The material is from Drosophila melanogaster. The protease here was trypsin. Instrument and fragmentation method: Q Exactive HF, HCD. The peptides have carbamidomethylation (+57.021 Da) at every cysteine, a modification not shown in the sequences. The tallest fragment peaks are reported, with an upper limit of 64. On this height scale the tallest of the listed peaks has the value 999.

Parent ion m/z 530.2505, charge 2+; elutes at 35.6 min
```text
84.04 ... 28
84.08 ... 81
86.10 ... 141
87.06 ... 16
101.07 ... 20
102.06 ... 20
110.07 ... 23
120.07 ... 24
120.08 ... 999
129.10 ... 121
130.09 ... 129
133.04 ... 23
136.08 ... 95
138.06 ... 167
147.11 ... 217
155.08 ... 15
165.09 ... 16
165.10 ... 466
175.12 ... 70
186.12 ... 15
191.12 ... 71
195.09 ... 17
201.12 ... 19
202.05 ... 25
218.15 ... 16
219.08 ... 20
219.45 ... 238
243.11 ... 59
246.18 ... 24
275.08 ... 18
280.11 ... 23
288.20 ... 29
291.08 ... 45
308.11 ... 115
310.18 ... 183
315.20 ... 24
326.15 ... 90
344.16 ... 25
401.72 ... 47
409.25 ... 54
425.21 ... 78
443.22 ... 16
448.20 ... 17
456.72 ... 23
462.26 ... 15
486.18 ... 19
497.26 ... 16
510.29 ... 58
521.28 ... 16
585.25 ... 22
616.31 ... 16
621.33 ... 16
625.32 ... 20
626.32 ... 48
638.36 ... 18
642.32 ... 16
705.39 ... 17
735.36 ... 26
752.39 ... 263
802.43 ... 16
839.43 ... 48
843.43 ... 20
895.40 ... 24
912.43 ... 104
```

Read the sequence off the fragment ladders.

For the precursor at m/z 530.2505 in charge state 2+, the neutral mass is 1058.486 Da.

From the C-terminus, the y series, with water plus one proton (19.018) as its origin:
y1 147.11: +128.09 = K
y2 310.18: +163.07 = Y
y3 409.25: +99.07 = V
y4 510.29: +101.04 = T
y5 638.36: +128.07 = Q
y6 752.39: +114.03 = N
y7 912.43: +160.04 = C(+57.02)
Beyond the last y ion, up to the whole peptide (MH+): 147.06 = F

The matching peptide is FCNQTVYK; 1058.486 Da is its calculated mass.

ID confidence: 99%
Assignments:
147.11 y1
310.18 y2
409.25 y3
510.29 y4
638.36 y5
752.39 y6
912.43 y7
456.72 y7^2
308.11 b2
129.10 y1-H2O
130.09 y1-NH3
621.33 y5-NH3
735.36 y6-NH3
895.40 y7-NH3
448.20 y7-NH3^2
280.11 a2
201.12 internal-TV
243.11 internal-NQ
275.08 internal-CN
326.15 internal-NQT-H2O
344.16 internal-NQT
443.22 internal-NQTV
84.04 Q-NH3 immonium
84.08 K-NH3 immonium
87.06 N immonium
101.07 Q immonium
120.08 F immonium
133.04 C(cam) immonium
136.08 Y immonium